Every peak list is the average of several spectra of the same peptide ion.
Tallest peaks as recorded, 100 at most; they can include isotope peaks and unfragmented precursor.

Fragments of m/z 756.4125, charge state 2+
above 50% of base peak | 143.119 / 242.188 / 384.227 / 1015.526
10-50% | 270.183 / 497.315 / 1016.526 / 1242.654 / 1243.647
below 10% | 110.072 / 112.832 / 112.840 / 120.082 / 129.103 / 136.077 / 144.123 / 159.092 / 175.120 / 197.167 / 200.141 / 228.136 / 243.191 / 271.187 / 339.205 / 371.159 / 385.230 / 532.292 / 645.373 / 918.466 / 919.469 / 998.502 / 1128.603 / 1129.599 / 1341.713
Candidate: (cam)-IVNLPGSEITQQR
ID confidence: firm, 99%
Mods: carbamidomethylation on the N-terminus
Monoisotopic mass: 1510.8104 Da
Share of listed intensity explained: 95%
Protein: Respiratory nitrate reductase 1 alpha chain (narG, P09152)
Protein's organism: Escherichia coli
Order taken from the database: G6-E8, T10-Q12
Fragment ions: a1 = 143.119, a1 isotope = 144.123, y1 = 175.120, NL-CO internal = 200.141, NL internal = 228.136, a2 = 242.188, a2 isotope = 243.191, b2 = 270.183, b2 isotope = 271.187, PGSE internal = 371.159, b3 = 384.227, b3 isotope = 385.230, b4 = 497.315, y4 = 532.292, y5 = 645.373, y8 = 918.466, y8 isotope = 919.469, y9-NH3 = 998.502, y9 = 1015.526, y9 isotope = 1016.526, y10 = 1128.603, y10 isotope = 1129.599, y11 = 1242.654, y11 isotope = 1243.647, y12 = 1341.713

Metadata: The specimen is from Escherichia coli. Fragmentation method: HCD.